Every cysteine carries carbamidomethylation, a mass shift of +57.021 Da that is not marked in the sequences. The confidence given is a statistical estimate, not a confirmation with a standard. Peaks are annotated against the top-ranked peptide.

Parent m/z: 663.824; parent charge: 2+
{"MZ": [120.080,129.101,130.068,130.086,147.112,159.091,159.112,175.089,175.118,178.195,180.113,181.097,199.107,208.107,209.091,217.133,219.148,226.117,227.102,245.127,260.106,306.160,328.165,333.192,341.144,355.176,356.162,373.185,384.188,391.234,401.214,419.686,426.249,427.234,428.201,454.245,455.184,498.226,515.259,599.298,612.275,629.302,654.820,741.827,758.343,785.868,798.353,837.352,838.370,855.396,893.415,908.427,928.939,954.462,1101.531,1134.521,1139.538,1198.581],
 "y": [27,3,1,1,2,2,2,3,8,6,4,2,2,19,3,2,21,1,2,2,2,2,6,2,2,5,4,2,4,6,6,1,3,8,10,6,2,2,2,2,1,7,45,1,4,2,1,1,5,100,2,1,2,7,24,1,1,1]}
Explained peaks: y1 +R (175.118), y3 +PE (401.214), y4 +N (515.259), y5 +N (629.302), y6 +E (758.343), y7 +P (855.396), y7++ (428.201), y8 +V (954.462), y9 +F (1101.531), y10 +P (1198.581), b2 +QP (226.117), b3 +F (373.185), y3-NH3 (384.188), y4-NH3 (498.226), y5-NH3 (612.275), y7-NH3 (838.370), y7-NH3++ (419.686), b2-H2O (208.107), b2-NH3 (209.091), b3-H2O (355.176), b3-NH3 (356.162), b4-H2O (454.245), b8-H2O (908.427), b10-H2O (1134.521), precursor-H2O++ (654.820), PE-CO internal (199.107), PF-CO internal (217.133), PE internal (227.102), PF internal (245.127), PEN internal (341.144), PENN internal (455.184), F immonium (120.080)
Matches:
1) QPFVPENNPER (99%)
Molecular formula: C58H87N17O19 | Share of listed intensity explained: 77% | Cleavages seen: 9 of 10 | Organism: Homo sapiens

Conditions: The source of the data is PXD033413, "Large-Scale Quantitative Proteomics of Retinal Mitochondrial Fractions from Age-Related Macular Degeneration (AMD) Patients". The sample comes from Homo sapiens. The protein sample was treated with trypsin for digestion. The data come from Orbitrap Fusion Lumos.